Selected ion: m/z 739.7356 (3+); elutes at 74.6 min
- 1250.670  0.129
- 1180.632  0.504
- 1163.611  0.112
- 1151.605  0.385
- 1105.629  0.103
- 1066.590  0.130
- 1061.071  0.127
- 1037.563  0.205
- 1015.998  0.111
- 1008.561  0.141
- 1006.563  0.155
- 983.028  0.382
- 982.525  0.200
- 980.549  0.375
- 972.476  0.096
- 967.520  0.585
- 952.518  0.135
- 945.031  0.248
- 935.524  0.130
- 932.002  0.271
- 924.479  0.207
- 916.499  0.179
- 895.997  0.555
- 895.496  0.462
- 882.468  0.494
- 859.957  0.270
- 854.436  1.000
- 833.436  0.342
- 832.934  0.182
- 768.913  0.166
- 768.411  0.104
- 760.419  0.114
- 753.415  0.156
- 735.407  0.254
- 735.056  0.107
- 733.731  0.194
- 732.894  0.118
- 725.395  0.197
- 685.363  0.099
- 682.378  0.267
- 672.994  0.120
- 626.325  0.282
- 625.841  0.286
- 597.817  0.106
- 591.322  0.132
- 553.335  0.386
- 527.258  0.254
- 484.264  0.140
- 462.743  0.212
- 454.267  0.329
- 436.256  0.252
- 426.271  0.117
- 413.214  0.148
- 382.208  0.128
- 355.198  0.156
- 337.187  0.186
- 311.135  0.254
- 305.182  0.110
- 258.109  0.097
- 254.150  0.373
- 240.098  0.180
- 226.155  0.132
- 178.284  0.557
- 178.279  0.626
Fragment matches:
mz,ion
305.182,y3
735.407,y7
935.524,y9
1006.563,y10
1105.629,y11
895.496,y17++
945.031,y18++
980.549,y19++
258.109,b2
685.363,b13++
240.098,b2-H2O
311.135,b3-H2O
732.894,b14-H2O++
733.731,precursor-H2O+++
895.997,y17++ isotope
Shortlist:
1. EQAVSALREQVASLSVMIASK [strong, 90%]
Chemical formula: C94H165N27O32S | Monoisotopic mass: 2216.1835 Da | Mass error: +0.7 ppm | Intensity explained: 21% | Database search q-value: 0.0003 | Protein: ATP synthase subunit b (atpF, P37814) | Organism: Bacillus subtilis | Measured neutral mass: 2216.185 Da | Order not fixed by the main ion series: E1-Q2, S5-Q10, S15-I18, A19-K21

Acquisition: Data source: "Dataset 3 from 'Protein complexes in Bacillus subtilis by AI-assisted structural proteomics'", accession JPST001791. The sample was obtained from Bacillus subtilis subsp. subtilis str. 168. The enzyme used for digestion was trypsin. Acquired on Orbitrap Fusion Lumos.